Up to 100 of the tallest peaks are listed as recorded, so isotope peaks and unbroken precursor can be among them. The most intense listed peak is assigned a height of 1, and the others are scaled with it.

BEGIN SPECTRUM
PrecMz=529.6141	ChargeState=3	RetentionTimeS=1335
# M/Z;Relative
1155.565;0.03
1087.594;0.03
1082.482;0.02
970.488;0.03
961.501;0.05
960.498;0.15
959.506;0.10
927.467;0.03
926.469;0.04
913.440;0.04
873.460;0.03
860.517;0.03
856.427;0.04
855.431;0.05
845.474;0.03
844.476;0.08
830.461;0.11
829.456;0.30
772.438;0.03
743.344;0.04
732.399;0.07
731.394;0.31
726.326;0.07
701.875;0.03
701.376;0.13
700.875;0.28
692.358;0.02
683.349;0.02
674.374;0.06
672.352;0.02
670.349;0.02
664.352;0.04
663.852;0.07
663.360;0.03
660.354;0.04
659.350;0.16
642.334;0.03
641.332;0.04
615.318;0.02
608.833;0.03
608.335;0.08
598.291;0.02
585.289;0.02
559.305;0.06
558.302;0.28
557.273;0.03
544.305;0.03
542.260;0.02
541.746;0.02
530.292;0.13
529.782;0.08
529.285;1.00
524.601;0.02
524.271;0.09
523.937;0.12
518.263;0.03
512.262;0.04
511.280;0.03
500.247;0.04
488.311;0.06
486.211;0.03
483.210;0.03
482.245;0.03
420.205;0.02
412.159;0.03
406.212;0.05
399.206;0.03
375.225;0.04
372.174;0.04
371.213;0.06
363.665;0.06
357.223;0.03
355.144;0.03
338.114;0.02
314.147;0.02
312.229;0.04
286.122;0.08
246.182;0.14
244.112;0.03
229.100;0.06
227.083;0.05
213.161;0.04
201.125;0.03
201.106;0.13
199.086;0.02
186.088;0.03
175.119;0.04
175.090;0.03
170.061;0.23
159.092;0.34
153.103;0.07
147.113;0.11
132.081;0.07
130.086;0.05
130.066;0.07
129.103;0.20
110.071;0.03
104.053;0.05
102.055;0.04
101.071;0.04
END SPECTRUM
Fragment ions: 147.113 is y1; 246.182 is y2; 375.225 is y3; 488.311 is y4; 674.374 is y6; 731.394 is y7; 844.476 is y8; 959.506 is y9; 1087.594 is y10; 544.305 is y10++; 608.335 is y12++; 700.875 is y14++; 244.112 is b2; 372.174 is b3; 743.344 is b7; 970.488 is b10; 129.103 is y1-H2O; 130.086 is y1-NH3; 663.360 is y13-H2O++; 663.852 is y13-NH3++; 692.358 is y14-NH3++; 355.144 is b3-NH3; 412.159 is b4-NH3; 726.326 is b7-NH3; 363.665 is b7-NH3++; 420.205 is b8-NH3++; 1082.482 is b11-NH3; 541.746 is b11-NH3++; 598.291 is b12-NH3++; 523.937 is precursor-NH3+++; 186.088 is int GQ; 314.147 is int GQGA; 101.071 is Imm-Q; 102.055 is Imm-E; 159.092 is Imm-W; 524.271 is precursor-NH3+++ isotope; 524.601 is precursor-NH3+++ 2nd isotope; 608.833 is y12++ isotope; 664.352 is y13-NH3++ isotope; 701.376 is y14++ isotope; 701.875 is y14++ 2nd isotope; 732.399 is y7 isotope; 845.474 is y8 isotope
Interpretation: WGQGAKDIGGEIEVK - very strong
Molecular formula: C70H111N19O23
Calculated mass: 1585.8100 Da
Precursor mass error: +6.6 ppm
Backbone bonds with an ion: 13 of 14
Taxon: Nitratidesulfovibrio vulgaris
Observed mass: 1585.820 Da
Order not shown by the fragments: G4-A5

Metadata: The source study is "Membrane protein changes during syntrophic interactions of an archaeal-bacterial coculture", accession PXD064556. Species in the dataset: Nitratidesulfovibrio vulgaris str. Hildenborough and Methanococcus maripaludis S2. Recorded for this sample: material: whole cells; medium: CCMA medium, anaerobic, 37 °C; time: stationary phase. Enzyme used for proteolysis: trypsin. Mass spectrometer Orbitrap Exploris 480, fragmentation HCD.